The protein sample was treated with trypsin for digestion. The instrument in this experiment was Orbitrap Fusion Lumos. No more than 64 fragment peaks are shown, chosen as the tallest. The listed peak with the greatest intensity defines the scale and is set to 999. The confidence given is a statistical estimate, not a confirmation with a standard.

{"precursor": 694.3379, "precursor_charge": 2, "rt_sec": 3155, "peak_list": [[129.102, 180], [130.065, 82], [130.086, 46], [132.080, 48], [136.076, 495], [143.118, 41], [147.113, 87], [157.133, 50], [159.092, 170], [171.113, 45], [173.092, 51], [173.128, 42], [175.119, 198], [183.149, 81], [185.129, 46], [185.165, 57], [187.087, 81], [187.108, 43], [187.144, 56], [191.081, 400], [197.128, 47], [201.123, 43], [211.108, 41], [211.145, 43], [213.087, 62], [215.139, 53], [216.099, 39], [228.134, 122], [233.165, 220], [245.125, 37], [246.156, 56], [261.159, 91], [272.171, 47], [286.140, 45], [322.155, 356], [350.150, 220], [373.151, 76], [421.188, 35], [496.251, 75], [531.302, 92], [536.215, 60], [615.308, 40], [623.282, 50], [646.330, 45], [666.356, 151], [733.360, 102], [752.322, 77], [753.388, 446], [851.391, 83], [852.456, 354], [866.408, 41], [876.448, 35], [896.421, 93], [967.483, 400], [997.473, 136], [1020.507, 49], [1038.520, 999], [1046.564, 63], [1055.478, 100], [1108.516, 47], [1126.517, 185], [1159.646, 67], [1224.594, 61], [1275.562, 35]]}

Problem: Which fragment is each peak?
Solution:
ion	m/z
y1	175.119
y4	496.251
y6	666.356
y7	753.388
y8	852.456
y9	967.483
y10	1038.520
y11	1224.594
b2	350.150
b3	421.188
b4	536.215
b10	1126.517
y2-NH3	245.125
y10-H2O	1020.507
b10-H2O	1108.516
a2	322.155
int(GL-CO)	143.118
int(GL)	171.113
int(LS-CO)	173.128
int(VS)	187.108
int(LS)	201.123
int(ADV)	286.140
int(WAD)	373.151
imm. Y	136.076
imm. W	159.092

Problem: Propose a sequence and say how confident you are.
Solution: YWADVSGLSFSR
Probability correct: 0.99

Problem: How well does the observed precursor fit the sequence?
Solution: The m/z calculates to 694.3357, so the error is +3.2 ppm.

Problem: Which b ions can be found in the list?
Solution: b2, b3, b4 and b10.

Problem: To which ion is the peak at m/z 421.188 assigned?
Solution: Ion: b3. m/z: 421.188. Corresponds to the first 3 residues (YWA), charge 1+.